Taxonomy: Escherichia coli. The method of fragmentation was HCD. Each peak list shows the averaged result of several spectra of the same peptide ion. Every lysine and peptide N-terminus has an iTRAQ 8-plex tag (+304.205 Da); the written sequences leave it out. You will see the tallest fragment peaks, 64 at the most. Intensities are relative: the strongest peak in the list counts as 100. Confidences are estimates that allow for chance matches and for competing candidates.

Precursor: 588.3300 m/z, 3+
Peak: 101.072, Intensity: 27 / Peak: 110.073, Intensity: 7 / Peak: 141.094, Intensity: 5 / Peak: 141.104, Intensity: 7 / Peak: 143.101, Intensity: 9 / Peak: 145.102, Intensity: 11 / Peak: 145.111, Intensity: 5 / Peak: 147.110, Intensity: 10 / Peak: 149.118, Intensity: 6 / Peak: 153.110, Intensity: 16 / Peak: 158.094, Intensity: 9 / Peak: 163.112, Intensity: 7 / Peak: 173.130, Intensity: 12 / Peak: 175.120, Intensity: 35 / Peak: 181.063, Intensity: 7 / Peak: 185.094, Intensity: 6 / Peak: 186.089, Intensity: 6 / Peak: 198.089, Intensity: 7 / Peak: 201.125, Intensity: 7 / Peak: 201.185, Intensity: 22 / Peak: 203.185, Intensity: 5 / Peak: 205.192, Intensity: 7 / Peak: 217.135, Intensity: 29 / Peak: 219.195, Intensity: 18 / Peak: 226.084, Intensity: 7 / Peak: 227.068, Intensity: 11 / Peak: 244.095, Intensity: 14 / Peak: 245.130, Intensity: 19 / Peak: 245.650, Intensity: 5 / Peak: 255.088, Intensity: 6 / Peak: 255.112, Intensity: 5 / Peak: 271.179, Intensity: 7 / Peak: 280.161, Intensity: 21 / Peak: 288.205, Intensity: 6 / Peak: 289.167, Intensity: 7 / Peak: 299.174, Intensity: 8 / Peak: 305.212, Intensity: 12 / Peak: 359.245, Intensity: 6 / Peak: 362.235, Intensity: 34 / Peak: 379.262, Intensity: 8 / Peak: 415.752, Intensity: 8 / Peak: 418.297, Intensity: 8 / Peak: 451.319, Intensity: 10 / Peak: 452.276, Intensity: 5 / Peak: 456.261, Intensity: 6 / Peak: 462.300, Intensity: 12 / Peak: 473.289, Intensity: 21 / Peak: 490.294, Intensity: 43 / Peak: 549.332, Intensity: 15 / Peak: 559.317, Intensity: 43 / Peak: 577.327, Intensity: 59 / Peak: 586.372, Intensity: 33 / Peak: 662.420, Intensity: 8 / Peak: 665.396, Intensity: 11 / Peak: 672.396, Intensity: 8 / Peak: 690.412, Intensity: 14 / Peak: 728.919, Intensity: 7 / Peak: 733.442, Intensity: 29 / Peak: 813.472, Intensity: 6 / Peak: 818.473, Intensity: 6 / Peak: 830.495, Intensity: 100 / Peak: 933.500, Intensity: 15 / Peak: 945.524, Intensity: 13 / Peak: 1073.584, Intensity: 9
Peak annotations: y1+ (175.120), y2+ (288.205), y3+ (359.245), y4+ (473.289), y5+ (586.372), y6+ (733.442), y7+ (830.495), y7++ (415.752), y8+ (945.524), y9+ (1073.584), b1+ (362.235), b2+ (490.294), b3+ (577.327), b4+ (690.412), b5+ (818.473), b6+ (933.500), y1-NH3+ (158.094), y2-NH3+ (271.179), y4-NH3+ (456.261), y7-NH3+ (813.472), b3-H2O+ (559.317), a2+ (462.300), a3+ (549.332), a4+ (662.420), int SL-CO (173.130), int NA (186.089), int SL (201.125), int PF-CO (217.135), int QD (244.095), int PF (245.130), int LNA (299.174), Imm-Q (101.072), intact tag (305.212)
Plausible peptides:
1. GQSLQDPFLNALR: near certain
Modifications: only the fixed ones
Elemental formula: C71[13C]7H127N22[15N]O23
Calculated monoisotopic mass: 1761.9680 Da
Cleavages seen: 12 of 12
Protein match: RNA-binding protein Hfq (hfq, P0A6X3)
Position in protein: 4-16
Order not fixed by the main ion series: none